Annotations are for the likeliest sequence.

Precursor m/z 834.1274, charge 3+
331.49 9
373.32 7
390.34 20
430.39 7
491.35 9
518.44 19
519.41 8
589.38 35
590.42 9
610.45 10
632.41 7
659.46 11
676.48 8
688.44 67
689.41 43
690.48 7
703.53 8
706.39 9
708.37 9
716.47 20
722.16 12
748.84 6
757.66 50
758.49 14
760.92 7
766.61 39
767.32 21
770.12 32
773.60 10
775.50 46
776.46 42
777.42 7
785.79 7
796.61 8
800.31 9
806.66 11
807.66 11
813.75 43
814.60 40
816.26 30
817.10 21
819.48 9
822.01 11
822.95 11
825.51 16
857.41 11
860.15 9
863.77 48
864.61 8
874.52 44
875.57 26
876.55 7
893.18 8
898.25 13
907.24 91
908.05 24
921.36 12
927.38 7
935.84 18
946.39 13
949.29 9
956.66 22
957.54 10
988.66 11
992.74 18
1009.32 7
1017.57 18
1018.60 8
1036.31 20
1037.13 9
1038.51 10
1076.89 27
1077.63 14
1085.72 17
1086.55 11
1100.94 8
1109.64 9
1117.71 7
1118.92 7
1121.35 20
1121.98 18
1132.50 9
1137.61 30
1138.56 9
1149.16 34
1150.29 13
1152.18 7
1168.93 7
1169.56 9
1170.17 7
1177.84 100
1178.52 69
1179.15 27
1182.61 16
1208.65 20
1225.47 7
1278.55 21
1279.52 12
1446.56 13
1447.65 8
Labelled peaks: 1177.84 b23++; 907.24 b17++; 688.44 y7; 757.66 b14++; 863.77 b16++; 775.50 y8; 874.52 y9; 589.38 b5; 875.57 y9 isotope; 956.66 y19++; 1121.35 b22++; 1036.31 b20++; 518.44 b4; 992.74 b19++; 935.84 b18++; 1085.72 b21++; 822.01 y16++; 590.42 b5 isotope; 519.41 b4 isotope; 430.39 y4
Candidate sequences:
#1 KYIIAPN[Deamidated]GLQVGEEIVSGNSVAIK, probability 0.50
#2 KYIIAPNGLQ[Deamidated]VGEEIVSGNSVAIK, probability 0.05
#3 KYIIAPNGLQVGEEIVSGN[Deamidated]SVAIK, probability 0.05
The doubt is over which residue is modified.
Neutral mass: 2499.360 Da

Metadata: The study covers Bathymodiolus thermophilus and Bathymodiolus azoricus. Sample conditions: material: gill tissue. Proteins were cut into peptides with trypsin. Expect fragment mass errors of up to 0.5 m/z.